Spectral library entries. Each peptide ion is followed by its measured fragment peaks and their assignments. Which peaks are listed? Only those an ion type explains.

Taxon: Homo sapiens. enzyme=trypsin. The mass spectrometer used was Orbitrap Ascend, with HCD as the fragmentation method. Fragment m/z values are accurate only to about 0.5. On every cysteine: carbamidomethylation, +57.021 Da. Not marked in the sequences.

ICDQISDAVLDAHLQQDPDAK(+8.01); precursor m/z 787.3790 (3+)
155.05 16 y1
226.11 43 y2
274.11 37 b2
389.13 23 b3
438.23 100 y4
439.22 22 y4+i
489.21 16 a4
517.24 40 b4
553.22 18 y5
630.42 22 b5
765.10 30 y14^2
809.45 27 y7
822.44 21 y15^2
865.97 84 y16^2
922.51 62 y8
1044.08 40 y19^2
1059.58 25 y9
1130.54 17 y10
1245.65 29 y11
1358.69 30 y12
Estimated confidence: 99%